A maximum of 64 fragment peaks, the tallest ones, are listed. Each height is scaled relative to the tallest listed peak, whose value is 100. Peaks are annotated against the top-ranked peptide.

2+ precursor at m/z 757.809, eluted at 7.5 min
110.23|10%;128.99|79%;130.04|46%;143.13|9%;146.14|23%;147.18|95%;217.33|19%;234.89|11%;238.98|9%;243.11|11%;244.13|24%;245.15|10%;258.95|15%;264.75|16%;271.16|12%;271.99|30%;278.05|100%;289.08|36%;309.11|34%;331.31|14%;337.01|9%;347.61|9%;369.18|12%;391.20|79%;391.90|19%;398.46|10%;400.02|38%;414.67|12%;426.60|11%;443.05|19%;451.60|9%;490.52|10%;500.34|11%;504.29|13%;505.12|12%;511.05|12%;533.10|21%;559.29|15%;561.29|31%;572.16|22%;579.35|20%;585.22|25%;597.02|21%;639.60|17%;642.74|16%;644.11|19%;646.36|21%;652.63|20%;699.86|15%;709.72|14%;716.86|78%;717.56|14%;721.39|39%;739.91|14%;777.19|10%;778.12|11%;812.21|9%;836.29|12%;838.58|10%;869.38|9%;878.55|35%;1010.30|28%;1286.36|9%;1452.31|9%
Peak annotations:
m/z 147.18: y1
m/z 278.05: y2
m/z 391.20: y3
m/z 504.29: y4
m/z 561.29: y5
m/z 721.39: y6
m/z 836.29: y7
m/z 289.08: b2
m/z 128.99: y1-H2O
m/z 271.16: b2-H2O
m/z 271.99: b2-NH3
m/z 400.02: b3-NH3
m/z 777.19: b6-NH3
Sequence: QC(cam)QM(ox)DDC(cam)GILMK (confident)
Modified residues: carbamidomethylation on C2, oxidation on M4 and carbamidomethylation on C7
Formula: C58H99N17O22S4
Backbone bonds with an ion: 8 of 11
Precursor neutral mass: 1513.603 Da
Order taken from the database: Q1-C2, Q3-D5

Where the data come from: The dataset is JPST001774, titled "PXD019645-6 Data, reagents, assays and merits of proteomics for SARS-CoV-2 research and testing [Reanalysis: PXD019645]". Protein cleavage by trypsin. The mass spectrometer used for acquisition was Orbitrap Fusion Lumos. Fragment m/z values are accurate only to about 0.5.